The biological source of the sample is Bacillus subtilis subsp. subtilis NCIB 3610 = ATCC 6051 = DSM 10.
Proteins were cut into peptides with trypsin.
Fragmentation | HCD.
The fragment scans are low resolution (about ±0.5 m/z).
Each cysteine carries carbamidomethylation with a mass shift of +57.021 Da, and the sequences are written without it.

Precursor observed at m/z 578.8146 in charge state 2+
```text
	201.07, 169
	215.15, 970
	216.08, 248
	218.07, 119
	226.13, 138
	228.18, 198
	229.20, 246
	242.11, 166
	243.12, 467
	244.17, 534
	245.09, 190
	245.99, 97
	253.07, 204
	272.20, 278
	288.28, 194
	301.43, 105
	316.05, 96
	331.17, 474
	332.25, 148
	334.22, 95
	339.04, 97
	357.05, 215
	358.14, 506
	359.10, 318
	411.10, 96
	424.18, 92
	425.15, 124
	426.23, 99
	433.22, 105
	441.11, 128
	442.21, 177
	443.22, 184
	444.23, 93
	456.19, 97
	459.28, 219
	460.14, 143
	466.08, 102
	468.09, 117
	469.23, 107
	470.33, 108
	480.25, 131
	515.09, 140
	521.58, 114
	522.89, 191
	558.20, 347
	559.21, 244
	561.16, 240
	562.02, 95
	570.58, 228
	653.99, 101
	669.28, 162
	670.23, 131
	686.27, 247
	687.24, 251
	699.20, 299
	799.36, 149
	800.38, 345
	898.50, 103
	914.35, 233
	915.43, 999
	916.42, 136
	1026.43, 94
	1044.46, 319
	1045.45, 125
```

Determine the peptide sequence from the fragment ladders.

The uncharged mass of the precursor at m/z 578.8146 (2+) is 1155.615 Da.

y series, C-terminal end first, starting from the mass of water plus a proton (19.018):
y2 244.17: +225.15 = a mass that would fit K/Q + P
y3 331.17: +87.00 = S
y4 459.28: +128.11 = K/Q
y5 558.20: +98.92 = V
y6 686.27: +128.07 = K/Q
y7 799.36: +113.09 = L/I
y8 914.35: +114.99 = D
From: last y ion; to: whole peptide (MH+); difference: 242.27 = a mass that would fit E + L/I, or K/Q + N

b-ion series, N-terminus onward, starting at 1.007 (a proton):
b2 243.12: +242.11 = a mass that would fit E + L/I, or K/Q + N
b3 358.14: +115.02 = D

So far the sequence reads [242.11]DL(K/Q)V(K/Q)S[225.15], with masses in place of the unread parts. Leu and Ile weigh the same, so both are written L.

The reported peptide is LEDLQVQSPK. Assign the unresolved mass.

242.11: LE, 242.127 by calculation
225.15: PK, 225.148 by calculation
Total: 1155.614 Da calculated, 1155.615 Da from the precursor.

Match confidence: near certain
Ion assignments: a2 at 215.15; y2-H2O or b2-NH3 at 226.13; b2 at 243.12; y2 at 244.17; y3 at 331.17; b3 at 358.14; y4-NH3 at 442.21; a4 at 443.22; y4 at 459.28; y5 at 558.20; y6 at 686.27; y7 at 799.36; y8 at 914.35